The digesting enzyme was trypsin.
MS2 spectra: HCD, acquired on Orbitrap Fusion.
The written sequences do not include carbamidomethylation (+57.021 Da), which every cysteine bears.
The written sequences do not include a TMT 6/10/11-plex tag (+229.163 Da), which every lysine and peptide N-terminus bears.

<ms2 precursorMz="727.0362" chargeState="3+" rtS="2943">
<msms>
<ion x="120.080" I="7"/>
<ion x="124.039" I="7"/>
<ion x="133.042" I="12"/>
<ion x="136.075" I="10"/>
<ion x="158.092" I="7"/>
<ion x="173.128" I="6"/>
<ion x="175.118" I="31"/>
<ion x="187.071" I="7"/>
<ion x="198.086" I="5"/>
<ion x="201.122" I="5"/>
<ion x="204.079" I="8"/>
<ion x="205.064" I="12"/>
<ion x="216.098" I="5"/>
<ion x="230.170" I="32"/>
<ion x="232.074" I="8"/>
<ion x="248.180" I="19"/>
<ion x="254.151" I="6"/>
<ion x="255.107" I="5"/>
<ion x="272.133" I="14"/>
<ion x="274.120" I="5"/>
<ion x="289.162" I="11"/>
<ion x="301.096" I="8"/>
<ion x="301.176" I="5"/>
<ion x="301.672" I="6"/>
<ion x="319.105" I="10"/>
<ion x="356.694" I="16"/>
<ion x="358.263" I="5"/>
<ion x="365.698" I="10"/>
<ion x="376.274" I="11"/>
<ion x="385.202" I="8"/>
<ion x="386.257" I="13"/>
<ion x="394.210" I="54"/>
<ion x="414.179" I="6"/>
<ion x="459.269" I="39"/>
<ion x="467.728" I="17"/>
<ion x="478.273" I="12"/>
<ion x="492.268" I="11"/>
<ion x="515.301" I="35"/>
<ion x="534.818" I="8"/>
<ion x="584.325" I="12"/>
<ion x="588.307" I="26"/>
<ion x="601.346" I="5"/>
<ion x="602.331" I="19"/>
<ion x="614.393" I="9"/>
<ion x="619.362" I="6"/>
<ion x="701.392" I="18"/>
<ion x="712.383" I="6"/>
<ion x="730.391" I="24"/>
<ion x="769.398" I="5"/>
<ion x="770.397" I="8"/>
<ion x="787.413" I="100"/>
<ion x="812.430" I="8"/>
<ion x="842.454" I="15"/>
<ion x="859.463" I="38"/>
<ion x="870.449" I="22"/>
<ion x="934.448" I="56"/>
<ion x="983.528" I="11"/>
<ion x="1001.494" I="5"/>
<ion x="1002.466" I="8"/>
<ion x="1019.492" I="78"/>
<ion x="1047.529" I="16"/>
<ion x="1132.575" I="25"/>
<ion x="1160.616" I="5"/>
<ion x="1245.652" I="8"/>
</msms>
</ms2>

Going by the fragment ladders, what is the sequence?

Converting the precursor at m/z 727.0362 (3+) to neutral mass gives 2178.087 Da.

y series | from C-terminus | start H2O + H+ (19.018):
y1 175.118: +156.100 = R
y2 289.162: +114.044 = N
y4 459.269: +170.107 = a mass that would fit A + V, or G + L/I
y5 588.307: +129.038 = E
y6 701.392: +113.085 = L/I
y8 859.463: +158.071 = a mass that would fit A + S, or G + T
y9 1019.492: +160.029 = C(+57.02)
y10 1132.575: +113.083 = L/I
y11 1245.652: +113.077 = L/I
Beyond the last y ion, up to the whole peptide (MH+): 933.44 = a stretch of undetermined residues

b series | from N-terminus | start H+ (1.007):
b? 386.257: +385.250 = a mass that would fit R, or G + V, after taking off the terminal +229.16
b? 515.301: +129.044 = E
b? 602.331: +87.030 = S
b? 730.391: +128.060 = Q
b? 787.413: +57.022 = G
b? 934.448: +147.035 = M(+15.99)
b? 1047.529: +113.081 = L/I
b? 1160.616: +113.087 = L/I

From these steps alone: (385.250 Da)ESQGM[+15.9949]LLC(158.071 Da)LE(170.107 Da)NR. I and L are not distinguished.

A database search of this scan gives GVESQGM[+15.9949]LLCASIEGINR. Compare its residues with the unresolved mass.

385.250: [+229.1629]-GV, 385.253 by calculation
158.071: AS, 158.069 by calculation
170.107: GI, 170.106 by calculation
Peptide mass: 2178.098 Da (calculated).

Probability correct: 99%
Fragment assignments:
* 787.413 = b6
* 1019.492 = y9
* 934.448 = b7
* 459.269 = y4
* 859.463 = y8
* 515.301 = b3
* 230.170 = whole tag
* 175.118 = y1
* 588.307 = y5
* 1132.575 = y10
* 730.391 = b5
* 870.449 = b7-64
* 602.331 = b4
* 701.392 = y6
* 1047.529 = b8
* 272.133 = y2-17
* 386.257 = b2
* 584.325 = b4-18
* 205.064 = GM[+15.9949] internal
* 133.042 = imm. C(cam)
* 983.528 = b8-64
* 289.162 = y2
* 319.105 = CAS internal
* 232.074 = CA internal
* 204.079 = CA-28 internal
* 1002.466 = y9-17
* 301.096 = CAS-18 internal
* 1245.652 = y11
* 187.071 = EG internal
* 158.092 = y1-17
* 173.128 = SI-28 internal
* 712.383 = b5-18
* 216.098 = SQ internal
* 201.122 = SI internal
* 274.120 = LC internal
* 198.086 = SQ-18 internal
* 1160.616 = b9
* 769.398 = b6-18
* 358.263 = a2